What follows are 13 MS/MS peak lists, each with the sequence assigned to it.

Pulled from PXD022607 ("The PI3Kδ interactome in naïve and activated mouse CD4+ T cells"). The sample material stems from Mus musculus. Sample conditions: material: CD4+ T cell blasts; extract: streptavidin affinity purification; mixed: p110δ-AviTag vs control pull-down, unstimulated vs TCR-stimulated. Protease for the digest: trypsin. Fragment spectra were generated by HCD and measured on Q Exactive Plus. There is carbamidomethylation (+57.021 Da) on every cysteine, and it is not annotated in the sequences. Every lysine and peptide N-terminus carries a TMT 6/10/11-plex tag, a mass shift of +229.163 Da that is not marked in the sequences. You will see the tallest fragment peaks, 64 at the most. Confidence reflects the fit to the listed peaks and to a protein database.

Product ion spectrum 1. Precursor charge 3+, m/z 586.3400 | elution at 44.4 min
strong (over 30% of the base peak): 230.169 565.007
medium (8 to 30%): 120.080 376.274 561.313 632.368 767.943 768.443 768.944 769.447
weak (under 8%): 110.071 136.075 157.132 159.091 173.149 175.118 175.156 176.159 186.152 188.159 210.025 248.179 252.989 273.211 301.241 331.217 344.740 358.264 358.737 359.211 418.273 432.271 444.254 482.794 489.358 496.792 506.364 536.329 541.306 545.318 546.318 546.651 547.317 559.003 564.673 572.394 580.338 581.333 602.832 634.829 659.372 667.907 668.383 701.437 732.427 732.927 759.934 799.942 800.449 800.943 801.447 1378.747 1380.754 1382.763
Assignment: EKFEEM(ox)IK
Estimated confidence: fairly confident, 90%
Also possible: none close
Mods: oxidation on M6; Chemical formula: C71[13C]12H136N13[15N]3O22S; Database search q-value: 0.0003; Observed mass: 1755.998 Da
Interpreted peaks: [(120.08, "F immonium"), (230.17, "cleaved tag"), (331.22, "a1"), (358.26, "y1-H2O"), (358.74, "b2^2+"), (359.21, "b1"), (376.27, "y1"), (432.27, "b3^2+"), (489.36, "y2"), (496.79, "b4^2+"), (561.31, "b5^2+"), (565.01, "precursor-CH4SO^3+"), (572.39, "y3-CH4SO"), (580.34, "precursor-H2O^3+"), (634.83, "b6^2+"), (701.44, "y4-CH4SO")]

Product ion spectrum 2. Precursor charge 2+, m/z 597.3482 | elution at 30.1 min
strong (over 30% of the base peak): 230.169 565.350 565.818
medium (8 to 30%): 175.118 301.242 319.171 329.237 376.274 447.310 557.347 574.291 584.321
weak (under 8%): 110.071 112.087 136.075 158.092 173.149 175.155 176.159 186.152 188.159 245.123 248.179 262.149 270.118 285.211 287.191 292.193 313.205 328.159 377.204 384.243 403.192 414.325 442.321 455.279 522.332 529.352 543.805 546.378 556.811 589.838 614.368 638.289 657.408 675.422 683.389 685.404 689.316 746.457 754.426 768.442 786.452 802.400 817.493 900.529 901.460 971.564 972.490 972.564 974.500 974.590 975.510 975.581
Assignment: M(ox)AAEVAK
Estimated confidence: fairly confident, 90%
Also possible: none close
Mods: oxidation on M1; Chemical formula: C46[13C]8H94N10[15N]2O15S; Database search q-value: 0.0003; Observed mass: 1192.682 Da
Interpreted peaks: [(230.17, "cleaved tag"), (376.27, "y1"), (377.20, "b1"), (384.24, "b2-CH4SO"), (447.31, "y2"), (455.28, "b3-CH4SO"), (529.35, "y3-NH3"), (546.38, "y3"), (565.35, "precursor-CH4SO^2+"), (584.32, "b4-CH4SO"), (657.41, "y4-H2O"), (675.42, "y4"), (683.39, "b5-CH4SO"), (746.46, "y5"), (754.43, "b6-CH4SO"), (817.49, "y6")]

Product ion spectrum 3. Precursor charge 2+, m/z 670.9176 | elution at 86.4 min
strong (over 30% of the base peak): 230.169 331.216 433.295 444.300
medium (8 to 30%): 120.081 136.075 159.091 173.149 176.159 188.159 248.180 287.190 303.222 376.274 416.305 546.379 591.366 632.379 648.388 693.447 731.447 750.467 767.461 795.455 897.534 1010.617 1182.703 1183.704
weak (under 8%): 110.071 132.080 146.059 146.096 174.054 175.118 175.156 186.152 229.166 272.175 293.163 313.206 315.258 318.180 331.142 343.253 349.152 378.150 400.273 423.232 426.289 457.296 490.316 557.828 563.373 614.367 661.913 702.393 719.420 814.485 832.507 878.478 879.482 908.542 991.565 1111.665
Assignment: TLFGFLGK
Estimated confidence: confident, 99%
Also possible: none close
Mods: only the fixed ones; Chemical formula: C60[13C]8H107N11[15N]2O14; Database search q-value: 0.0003; Observed mass: 1339.821 Da
Interpreted peaks: [(120.08, "F immonium"), (230.17, "cleaved tag"), (303.22, "a1"), (318.18, "internal LFG"), (331.22, "b1"), (376.27, "y1"), (416.31, "a2"), (426.29, "b2-H2O"), (433.30, "y2"), (444.30, "b2"), (546.38, "y3"), (563.37, "a3"), (591.37, "b3"), (648.39, "b4"), (661.91, "precursor-H2O^2+"), (693.45, "y4"), (750.47, "y5"), (767.46, "a5"), (795.46, "b5"), (897.53, "y6"), (908.54, "b6"), (1010.62, "y7")]

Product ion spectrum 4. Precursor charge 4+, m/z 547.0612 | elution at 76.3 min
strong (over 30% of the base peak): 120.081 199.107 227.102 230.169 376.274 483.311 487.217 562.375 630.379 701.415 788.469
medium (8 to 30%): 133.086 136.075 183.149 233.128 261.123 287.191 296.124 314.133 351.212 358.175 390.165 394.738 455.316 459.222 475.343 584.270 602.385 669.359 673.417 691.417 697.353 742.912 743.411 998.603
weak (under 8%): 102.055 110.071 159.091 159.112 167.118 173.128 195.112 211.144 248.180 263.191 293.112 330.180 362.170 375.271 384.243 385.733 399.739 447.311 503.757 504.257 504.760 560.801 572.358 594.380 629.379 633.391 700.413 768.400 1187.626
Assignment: GPVFAPPYEPLPESVK
Estimated confidence: confident, 99%
Also possible: none close
Mods: only the fixed ones; Chemical formula: C99[13C]8H163N19[15N]2O27; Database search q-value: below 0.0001; Observed mass: 2184.216 Da
Interpreted peaks: [(102.06, "E immonium"), (120.08, "F immonium"), (136.08, "Y immonium"), (167.12, "internal PP-CO"), (183.15, "internal PL-CO"), (195.11, "internal PP"), (199.11, "internal EP-CO"), (211.14, "internal PL"), (227.10, "internal EP"), (230.17, "cleaved tag"), (233.13, "internal PY-CO"), (261.12, "internal PY"), (287.19, "b1"), (293.11, "internal YE"), (296.12, "internal PES-H2O"), (314.13, "internal PES"), (358.18, "internal PPY"), (376.27, "y1"), (384.24, "b2"), (385.73, "y5-H2O^2+"), (390.17, "internal PYE"), (394.74, "y5^2+"), (455.32, "a3"), (475.34, "y2"), (483.31, "b3"), (487.22, "internal PPYE"), (562.38, "y3"), (584.27, "internal PPYEP"), (602.39, "a4"), (630.38, "b4"), (673.42, "a5"), (691.42, "y4"), (697.35, "internal PPYEPL"), (701.42, "b5"), (742.91, "y11^2+"), (743.41, "y11^2+ isotope"), (788.47, "y5"), (998.60, "y7"), (1187.63, "b9")]

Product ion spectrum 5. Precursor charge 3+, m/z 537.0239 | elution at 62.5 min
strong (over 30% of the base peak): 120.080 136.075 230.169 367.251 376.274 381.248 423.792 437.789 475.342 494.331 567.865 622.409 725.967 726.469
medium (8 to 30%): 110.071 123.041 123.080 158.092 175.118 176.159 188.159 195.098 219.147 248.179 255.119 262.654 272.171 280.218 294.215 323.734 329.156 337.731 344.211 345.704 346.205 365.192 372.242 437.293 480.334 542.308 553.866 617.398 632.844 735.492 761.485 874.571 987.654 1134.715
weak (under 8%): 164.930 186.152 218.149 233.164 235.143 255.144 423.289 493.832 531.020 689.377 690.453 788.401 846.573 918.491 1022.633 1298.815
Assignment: KSSLLFVK
Estimated confidence: confident, 99%
Also possible: none close
Mods: only the fixed ones; Chemical formula: C68[13C]12H136N13[15N]3O17; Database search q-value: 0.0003; Observed mass: 1608.050 Da
Interpreted peaks: [(120.08, "F immonium"), (230.17, "cleaved tag"), (294.22, "b1^2+"), (337.73, "b2^2+"), (372.24, "b3-H2O^2+"), (376.27, "y1"), (381.25, "b3^2+"), (437.79, "b4^2+"), (475.34, "y2"), (494.33, "b5^2+"), (531.02, "precursor-H2O^3+"), (567.87, "b6^2+"), (617.40, "b7^2+"), (622.41, "y3"), (735.49, "y4"), (761.49, "b3"), (846.57, "a4"), (874.57, "b4"), (987.65, "b5"), (1022.63, "y7"), (1134.72, "b6")]

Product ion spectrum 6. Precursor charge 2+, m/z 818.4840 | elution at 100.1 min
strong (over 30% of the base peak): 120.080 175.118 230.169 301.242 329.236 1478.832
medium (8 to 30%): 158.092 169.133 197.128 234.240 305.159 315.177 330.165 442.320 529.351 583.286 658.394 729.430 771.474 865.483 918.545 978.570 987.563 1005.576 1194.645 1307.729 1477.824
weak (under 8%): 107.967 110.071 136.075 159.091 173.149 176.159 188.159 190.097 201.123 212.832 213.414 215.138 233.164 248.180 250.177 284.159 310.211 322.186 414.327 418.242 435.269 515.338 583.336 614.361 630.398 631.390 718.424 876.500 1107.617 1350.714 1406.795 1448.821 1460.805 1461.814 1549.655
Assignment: VLSEIFSPVLFR
Estimated confidence: confident, 99%
Also possible: none close
Mods: only the fixed ones; Chemical formula: C76[13C]4H127N16[15N]O19; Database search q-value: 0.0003; Observed mass: 1634.953 Da
Interpreted peaks: [(120.08, "F immonium"), (158.09, "y1-NH3"), (169.13, "internal PV-CO"), (175.12, "y1"), (197.13, "internal PV"), (201.12, "internal LS"), (230.17, "cleaved tag"), (284.16, "internal SPV"), (301.24, "a1"), (305.16, "y2-NH3"), (310.21, "internal PVL"), (322.19, "y2"), (329.24, "b1"), (330.17, "internal LSE"), (414.33, "a2"), (418.24, "y3-NH3"), (435.27, "y3"), (442.32, "b2"), (529.35, "b3"), (614.36, "y5-NH3"), (630.40, "a4"), (631.39, "y5"), (658.39, "b4"), (718.42, "y6"), (771.47, "b5"), (865.48, "y7"), (918.55, "b6"), (978.57, "y8"), (987.56, "b7-H2O"), (1005.58, "b7"), (1107.62, "y9"), (1194.65, "y10"), (1307.73, "y11")]

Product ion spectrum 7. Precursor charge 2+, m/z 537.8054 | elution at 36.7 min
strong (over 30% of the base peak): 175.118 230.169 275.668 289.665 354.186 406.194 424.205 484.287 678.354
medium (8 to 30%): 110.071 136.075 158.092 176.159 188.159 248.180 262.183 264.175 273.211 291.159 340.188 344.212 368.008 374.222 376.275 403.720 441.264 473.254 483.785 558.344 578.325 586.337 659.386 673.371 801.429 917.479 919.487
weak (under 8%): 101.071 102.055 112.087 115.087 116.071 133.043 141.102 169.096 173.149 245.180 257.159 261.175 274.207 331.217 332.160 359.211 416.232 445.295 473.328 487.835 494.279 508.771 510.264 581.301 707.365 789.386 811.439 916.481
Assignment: GEGISQVR
Estimated confidence: fairly confident, 90%
Also possible: none close
Mods: only the fixed ones; Chemical formula: C42[13C]4H80N13[15N]O15; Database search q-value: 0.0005; Observed mass: 1073.596 Da
Interpreted peaks: [(101.07, "Q immonium"), (102.06, "E immonium"), (112.09, "R-NH3 immonium"), (158.09, "y1-NH3"), (175.12, "y1"), (230.17, "cleaved tag"), (257.16, "y2-NH3"), (416.23, "b2"), (473.25, "b3"), (558.34, "a4"), (586.34, "b4"), (659.39, "y6"), (673.37, "b5"), (801.43, "b6")]

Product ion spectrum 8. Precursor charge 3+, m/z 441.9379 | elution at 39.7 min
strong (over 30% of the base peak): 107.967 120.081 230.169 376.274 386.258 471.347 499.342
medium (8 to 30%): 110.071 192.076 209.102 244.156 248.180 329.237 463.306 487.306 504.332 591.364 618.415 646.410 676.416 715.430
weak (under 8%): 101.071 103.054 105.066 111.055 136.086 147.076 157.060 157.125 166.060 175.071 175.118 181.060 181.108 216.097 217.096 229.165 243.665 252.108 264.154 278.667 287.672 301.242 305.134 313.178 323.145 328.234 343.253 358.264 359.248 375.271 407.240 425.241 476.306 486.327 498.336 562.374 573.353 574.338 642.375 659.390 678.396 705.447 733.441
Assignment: VGLFSSQK
Estimated confidence: confident, 99%
Also possible: none close
Mods: only the fixed ones; Chemical formula: C55[13C]8H104N12[15N]2O16; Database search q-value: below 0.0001; Observed mass: 1322.792 Da
Interpreted peaks: [(101.07, "Q immonium"), (120.08, "F immonium"), (147.08, "internal SS-CO"), (157.06, "internal SS-H2O"), (175.07, "internal SS"), (216.10, "internal SQ"), (230.17, "cleaved tag"), (244.16, "y2-NH3^2+"), (287.67, "y3-NH3^2+"), (301.24, "a1"), (329.24, "b1"), (358.26, "a2"), (359.25, "y1-NH3"), (376.27, "y1"), (386.26, "b2"), (471.35, "a3"), (487.31, "y2-NH3"), (499.34, "b3"), (504.33, "y2"), (573.35, "y3-H2O"), (574.34, "y3-NH3"), (591.36, "y3"), (618.42, "a4"), (646.41, "b4"), (678.40, "y4"), (705.45, "a5"), (715.43, "b5-H2O"), (733.44, "b5")]

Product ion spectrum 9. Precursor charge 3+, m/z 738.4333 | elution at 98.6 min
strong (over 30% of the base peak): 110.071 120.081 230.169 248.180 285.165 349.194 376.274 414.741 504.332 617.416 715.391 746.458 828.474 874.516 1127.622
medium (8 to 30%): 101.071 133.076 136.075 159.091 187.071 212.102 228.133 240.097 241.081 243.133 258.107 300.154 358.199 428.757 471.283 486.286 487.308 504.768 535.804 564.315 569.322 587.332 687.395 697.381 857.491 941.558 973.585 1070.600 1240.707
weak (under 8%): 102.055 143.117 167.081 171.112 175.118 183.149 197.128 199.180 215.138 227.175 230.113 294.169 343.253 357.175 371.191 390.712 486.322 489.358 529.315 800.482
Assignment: GQATQLLEGLVQELQK
Estimated confidence: confident, 99%
Also possible: none close
Mods: only the fixed ones; Chemical formula: C92[13C]8H171N23[15N]2O30; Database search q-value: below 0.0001; Observed mass: 2212.278 Da
Interpreted peaks: [(101.07, "Q immonium"), (102.06, "E immonium"), (143.12, "internal GL-CO"), (171.11, "internal GL"), (187.07, "internal EG"), (199.18, "internal LL-CO"), (212.10, "internal TQ-H2O"), (215.14, "internal LE-CO"), (227.18, "internal LL"), (228.13, "internal VQ"), (230.11, "internal TQ"), (230.17, "cleaved tag"), (240.10, "internal QE-H2O"), (243.13, "internal LE"), (258.11, "internal QE"), (300.15, "internal LEG"), (357.18, "internal VQE"), (371.19, "internal QEL"), (376.27, "y1"), (428.76, "y5-H2O^2+"), (486.29, "b3"), (486.32, "y2-H2O"), (487.31, "y2-NH3"), (504.33, "y2"), (569.32, "b4-H2O"), (587.33, "b4"), (617.42, "y3"), (687.40, "a5"), (697.38, "b5-H2O"), (715.39, "b5"), (746.46, "y4"), (800.48, "a6"), (828.47, "b6"), (857.49, "y5-NH3"), (874.52, "y5"), (941.56, "b7"), (973.59, "y6"), (1070.60, "b8"), (1127.62, "b9"), (1240.71, "b10")]

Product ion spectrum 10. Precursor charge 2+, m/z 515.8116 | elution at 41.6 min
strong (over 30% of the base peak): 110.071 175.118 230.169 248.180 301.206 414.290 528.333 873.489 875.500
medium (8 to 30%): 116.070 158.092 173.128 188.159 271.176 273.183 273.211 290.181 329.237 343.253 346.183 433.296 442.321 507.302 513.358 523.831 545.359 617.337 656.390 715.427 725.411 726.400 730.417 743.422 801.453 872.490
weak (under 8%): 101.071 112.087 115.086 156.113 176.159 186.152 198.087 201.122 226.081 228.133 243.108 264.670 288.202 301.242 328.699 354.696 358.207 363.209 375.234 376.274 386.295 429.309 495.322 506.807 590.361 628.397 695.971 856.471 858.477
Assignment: ALNQSLR
Estimated confidence: confident, 99%
Also possible: none close
Mods: only the fixed ones; Chemical formula: C41[13C]4H80N13[15N]O13; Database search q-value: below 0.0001; Observed mass: 1029.609 Da
Interpreted peaks: [(101.07, "Q immonium"), (112.09, "R-NH3 immonium"), (158.09, "y1-NH3"), (173.13, "internal SL-CO"), (175.12, "y1"), (201.12, "internal SL"), (228.13, "internal LN"), (230.17, "cleaved tag"), (243.11, "internal NQ"), (271.18, "y2-NH3"), (273.21, "a1"), (288.20, "y2"), (301.21, "b1"), (358.21, "y3-NH3"), (375.23, "y3"), (386.30, "a2"), (414.29, "b2"), (506.81, "precursor-H2O^2+"), (507.30, "precursor-NH3^2+"), (528.33, "b3"), (617.34, "y5"), (628.40, "a4"), (656.39, "b4"), (715.43, "a5"), (725.41, "b5-H2O"), (726.40, "b5-NH3"), (730.42, "y6"), (743.42, "b5")]

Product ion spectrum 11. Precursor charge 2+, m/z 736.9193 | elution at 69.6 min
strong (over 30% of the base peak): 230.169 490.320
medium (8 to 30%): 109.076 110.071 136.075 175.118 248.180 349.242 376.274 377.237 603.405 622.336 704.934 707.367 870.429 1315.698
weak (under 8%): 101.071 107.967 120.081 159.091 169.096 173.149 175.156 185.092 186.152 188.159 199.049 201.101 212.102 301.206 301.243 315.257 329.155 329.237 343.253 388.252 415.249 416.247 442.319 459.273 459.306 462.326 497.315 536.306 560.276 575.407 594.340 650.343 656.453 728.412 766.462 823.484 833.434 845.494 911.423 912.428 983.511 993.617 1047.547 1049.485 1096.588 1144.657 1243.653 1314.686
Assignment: FLIYGNCK
Estimated confidence: confident, 99%
Also possible: none close
Mods: only the fixed ones; Chemical formula: C63[13C]8H111N13[15N]2O16S; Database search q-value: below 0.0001; Observed mass: 1471.824 Da
Interpreted peaks: [(120.08, "F immonium"), (136.08, "Y immonium"), (230.17, "cleaved tag"), (349.24, "a1"), (376.27, "y1"), (377.24, "b1"), (462.33, "a2"), (490.32, "b2"), (536.31, "y2"), (575.41, "a3"), (603.41, "b3"), (650.34, "y3"), (707.37, "y4"), (728.41, "precursor-NH3^2+"), (766.46, "b4"), (823.48, "b5"), (870.43, "y5"), (983.51, "y6"), (1096.59, "y7")]

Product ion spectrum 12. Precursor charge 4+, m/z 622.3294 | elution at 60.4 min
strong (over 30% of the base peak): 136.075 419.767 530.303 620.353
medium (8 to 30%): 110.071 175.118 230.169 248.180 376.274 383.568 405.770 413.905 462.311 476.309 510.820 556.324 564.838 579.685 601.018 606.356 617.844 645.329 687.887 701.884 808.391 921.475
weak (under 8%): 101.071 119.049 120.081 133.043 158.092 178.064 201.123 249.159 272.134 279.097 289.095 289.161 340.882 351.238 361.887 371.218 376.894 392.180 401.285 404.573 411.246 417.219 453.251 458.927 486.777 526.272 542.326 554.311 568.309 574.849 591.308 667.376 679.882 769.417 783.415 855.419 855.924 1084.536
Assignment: KNHICQYYIYDLQNR
Estimated confidence: confident, 99%
Also possible: none close
Mods: only the fixed ones; Chemical formula: C106[13C]8H174N28[15N]2O30S; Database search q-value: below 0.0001; Observed mass: 2485.288 Da
Interpreted peaks: [(101.07, "Q immonium"), (110.07, "H immonium"), (133.04, "C(cam) immonium"), (136.08, "Y immonium"), (158.09, "y1-NH3"), (175.12, "y1"), (230.17, "cleaved tag"), (272.13, "y2-NH3"), (279.10, "internal YD"), (289.10, "internal CQ"), (289.16, "y2"), (351.24, "b2^2+"), (371.22, "b5^3+"), (392.18, "internal IYD"), (413.91, "b6^3+"), (417.22, "y3"), (419.77, "b3^2+"), (476.31, "b4^2+"), (530.30, "y4"), (556.32, "b5^2+"), (620.35, "b6^2+"), (645.33, "y5"), (701.88, "b7^2+"), (783.42, "b8^2+"), (808.39, "y6"), (921.48, "y7"), (1084.54, "y8")]

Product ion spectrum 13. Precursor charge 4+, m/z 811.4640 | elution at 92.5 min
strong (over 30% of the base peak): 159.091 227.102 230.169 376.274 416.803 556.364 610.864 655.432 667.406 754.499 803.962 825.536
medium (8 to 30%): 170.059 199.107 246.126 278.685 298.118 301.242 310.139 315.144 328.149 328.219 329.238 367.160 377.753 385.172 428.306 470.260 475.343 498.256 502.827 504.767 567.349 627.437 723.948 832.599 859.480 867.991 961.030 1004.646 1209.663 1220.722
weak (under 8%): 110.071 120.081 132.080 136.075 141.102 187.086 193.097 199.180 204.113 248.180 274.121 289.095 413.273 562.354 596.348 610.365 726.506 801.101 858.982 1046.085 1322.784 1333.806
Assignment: VVQVVAPETGLWQCLLSEGDKVK
Estimated confidence: confident, 99%
Also possible: none close
Mods: only the fixed ones; Chemical formula: C138[13C]12H247N32[15N]3O41S; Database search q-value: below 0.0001; Observed mass: 3241.827 Da
Interpreted peaks: [(159.09, "W immonium"), (199.11, "internal PE-CO"), (227.10, "internal PE"), (230.17, "cleaved tag"), (246.13, "internal CL-CO"), (274.12, "internal CL"), (289.10, "internal QC"), (301.24, "a1"), (310.14, "internal PET-H2O"), (315.14, "internal WQ"), (328.15, "internal PET"), (329.24, "b1"), (376.27, "y1"), (385.17, "internal PETG"), (416.80, "y3^2+"), (428.31, "b2"), (475.34, "y2"), (498.26, "internal PETGL"), (502.83, "y5^2+"), (556.36, "b3"), (567.35, "y6^2+"), (610.86, "y7^2+"), (627.44, "a4"), (655.43, "b4"), (667.41, "y8^2+"), (723.95, "y9^2+"), (726.51, "a5"), (754.50, "b5"), (803.96, "y10^2+"), (825.54, "b6"), (832.60, "y3"), (858.98, "y11-H2O^2+"), (859.48, "y11-NH3^2+"), (867.99, "y11^2+"), (961.03, "y12^2+"), (1004.65, "y5"), (1046.09, "y14^2+"), (1209.66, "y17^2+"), (1220.72, "y7"), (1322.78, "b11"), (1333.81, "y8")]